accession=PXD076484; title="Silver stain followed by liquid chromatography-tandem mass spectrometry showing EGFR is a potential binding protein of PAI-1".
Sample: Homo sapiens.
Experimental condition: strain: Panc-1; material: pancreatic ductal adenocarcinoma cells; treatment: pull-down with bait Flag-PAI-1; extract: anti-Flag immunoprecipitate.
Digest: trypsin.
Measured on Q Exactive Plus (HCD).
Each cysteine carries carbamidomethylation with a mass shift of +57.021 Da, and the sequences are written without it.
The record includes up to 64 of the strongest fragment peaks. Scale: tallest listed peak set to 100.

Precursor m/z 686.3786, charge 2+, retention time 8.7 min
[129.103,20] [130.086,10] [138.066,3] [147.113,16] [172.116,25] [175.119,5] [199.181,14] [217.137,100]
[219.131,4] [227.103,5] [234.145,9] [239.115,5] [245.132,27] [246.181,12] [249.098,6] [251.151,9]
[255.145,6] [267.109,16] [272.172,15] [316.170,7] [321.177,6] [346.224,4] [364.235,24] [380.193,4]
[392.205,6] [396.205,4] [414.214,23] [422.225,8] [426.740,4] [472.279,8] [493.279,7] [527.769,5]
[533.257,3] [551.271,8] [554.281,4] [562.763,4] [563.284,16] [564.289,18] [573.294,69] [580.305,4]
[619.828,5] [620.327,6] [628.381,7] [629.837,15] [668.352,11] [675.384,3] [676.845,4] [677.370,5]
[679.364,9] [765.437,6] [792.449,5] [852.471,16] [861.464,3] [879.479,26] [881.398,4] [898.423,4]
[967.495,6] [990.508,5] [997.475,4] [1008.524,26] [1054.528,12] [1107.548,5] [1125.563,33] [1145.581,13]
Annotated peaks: y1 +K (147.11); y2 +S (234.15); y3 +S (321.18); y4 +T (422.23); y5 +E (551.27); y6 +K (679.36); y7 +I (792.45); y8 +S (879.48); y9 +E (1008.52); y10 +H (1145.58); y10++ (573.29); y11++ +L (629.84); b3 +ILH (364.24); b4 +E (493.28); b5 +S (580.31); y1-H2O (129.10); y1-NH3 (130.09); y5-H2O (533.26); y8-H2O (861.46); y9-H2O (990.51); y10-H2O++ (564.29); b3-H2O (346.22); b6-H2O (675.38); a2 (199.18); parent-H2O++ (677.37); int. LHE (380.19)
Best candidate: ILHESIKETSSK
Reliability: near certain, 99%
Elemental formula: C59H102N16O21; Precursor error: +1.5 ppm; Matched intensity: 43%; Bond coverage: 11 of 11; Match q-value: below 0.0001; From protein: Girdin (CCDC88A, Q3V6T2); Position in protein: 591-602; Organism: Homo sapiens; Order taken from the database: none
Likely interfering peptide: MIASDSHRPEVK/2 at m/z 685.35, with b2 (245.13); y2 (246.18); b3 (316.17); y4 (472.28); y5 (628.38); y6 (765.44); y7 (852.47); b8 (898.42); y8 (967.50); y9 (1054.53); y10 (1125.56)